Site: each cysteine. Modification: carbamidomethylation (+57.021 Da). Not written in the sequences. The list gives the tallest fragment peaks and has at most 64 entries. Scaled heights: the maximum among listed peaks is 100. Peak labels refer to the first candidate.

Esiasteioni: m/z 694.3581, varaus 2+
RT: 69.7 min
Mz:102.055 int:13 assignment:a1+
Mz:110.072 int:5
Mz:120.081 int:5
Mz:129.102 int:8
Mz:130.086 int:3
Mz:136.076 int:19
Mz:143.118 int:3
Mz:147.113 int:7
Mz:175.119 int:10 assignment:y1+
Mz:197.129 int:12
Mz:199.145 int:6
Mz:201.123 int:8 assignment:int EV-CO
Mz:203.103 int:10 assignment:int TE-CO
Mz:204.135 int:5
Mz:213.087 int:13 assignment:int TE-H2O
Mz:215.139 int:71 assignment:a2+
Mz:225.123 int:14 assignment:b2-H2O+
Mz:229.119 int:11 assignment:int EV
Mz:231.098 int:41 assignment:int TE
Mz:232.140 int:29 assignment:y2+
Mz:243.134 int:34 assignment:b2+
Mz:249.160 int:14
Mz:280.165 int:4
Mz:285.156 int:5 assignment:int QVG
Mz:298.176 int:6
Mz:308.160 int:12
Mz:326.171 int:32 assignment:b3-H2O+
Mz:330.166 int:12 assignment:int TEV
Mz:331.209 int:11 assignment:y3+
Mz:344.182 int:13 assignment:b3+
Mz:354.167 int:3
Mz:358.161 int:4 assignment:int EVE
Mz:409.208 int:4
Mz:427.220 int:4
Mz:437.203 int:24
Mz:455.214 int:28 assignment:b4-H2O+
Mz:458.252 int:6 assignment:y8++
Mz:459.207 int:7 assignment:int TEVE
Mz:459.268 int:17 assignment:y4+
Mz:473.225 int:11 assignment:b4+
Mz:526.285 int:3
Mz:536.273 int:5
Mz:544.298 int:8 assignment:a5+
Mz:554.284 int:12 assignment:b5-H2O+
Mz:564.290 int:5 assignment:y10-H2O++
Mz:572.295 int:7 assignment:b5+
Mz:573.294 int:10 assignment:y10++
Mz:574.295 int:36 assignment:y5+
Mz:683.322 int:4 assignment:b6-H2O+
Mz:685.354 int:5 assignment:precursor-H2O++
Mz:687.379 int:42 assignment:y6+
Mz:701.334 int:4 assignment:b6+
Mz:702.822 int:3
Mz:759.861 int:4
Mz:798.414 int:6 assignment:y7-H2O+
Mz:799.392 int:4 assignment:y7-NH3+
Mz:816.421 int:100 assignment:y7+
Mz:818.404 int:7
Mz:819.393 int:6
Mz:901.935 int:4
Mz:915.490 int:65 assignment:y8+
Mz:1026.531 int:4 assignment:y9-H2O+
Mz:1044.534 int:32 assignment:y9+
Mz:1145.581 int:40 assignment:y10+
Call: ELTEVELDQVGR [0.99]
PTMs: none; Calculated monoisotopic mass: 1386.6991 Da; Precursor mass error: +1.9 ppm; Bond coverage: 10 of 11; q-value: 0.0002; Species: Pristionchus pacificus; Neutral mass: 1386.702 Da

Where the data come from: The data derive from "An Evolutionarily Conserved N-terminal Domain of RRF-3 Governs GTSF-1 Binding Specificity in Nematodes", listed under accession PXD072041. Species listed for the study: Caenorhabditis briggsae and Pristionchus pacificus. Conditions of this sample: material: whole animals (gravid adults); genotype: wild type; treatment: IgG control (rabbit IgG); time: adult; extract: immunoprecipitation. Protease used: trypsin. Mass spectrometer: Q Exactive Plus. Fragmentation method: HCD.